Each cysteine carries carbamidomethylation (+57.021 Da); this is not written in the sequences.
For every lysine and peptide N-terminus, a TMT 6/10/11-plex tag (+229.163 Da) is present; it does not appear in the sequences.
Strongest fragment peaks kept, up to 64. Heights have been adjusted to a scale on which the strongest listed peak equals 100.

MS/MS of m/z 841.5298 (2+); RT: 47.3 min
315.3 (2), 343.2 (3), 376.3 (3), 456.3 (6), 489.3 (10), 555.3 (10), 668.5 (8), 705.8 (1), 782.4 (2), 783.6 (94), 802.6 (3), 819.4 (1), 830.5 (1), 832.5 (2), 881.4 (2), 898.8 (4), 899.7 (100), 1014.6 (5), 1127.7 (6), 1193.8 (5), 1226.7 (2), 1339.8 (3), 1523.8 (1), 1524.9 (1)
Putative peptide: ILVLDPPTDLK
Certainty: almost certain, 99%
PTMs: only the fixed ones; Elemental formula: C73[13C]8H138N14[15N]2O21; Calculated mass: 1681.0432 Da; Intensity explained: 95%; Organism: Homo sapiens; Neutral mass: 1681.045 Da
Assignments: 899.7: y(6), 783.6: b(5), 489.3: y(2), 555.3: b(3), 668.5: b(4), 1127.7: y(8), 456.3: b(2), 1014.6: y(7), 1193.8: b(9), 1339.8: y(10), 343.2: b(1), 802.6: y(5), 376.3: y(1), 1226.7: y(9), 832.5: prec-H2O 2+, 315.3: a(1)

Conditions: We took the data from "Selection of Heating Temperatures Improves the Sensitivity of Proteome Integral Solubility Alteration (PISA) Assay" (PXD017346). The biological source of the sample is Homo sapiens. Cleavage enzyme: trypsin. The fragmentation method was CID, and the measurements were made on Orbitrap Fusion. MS2 resolution: low (0.5 m/z tolerance).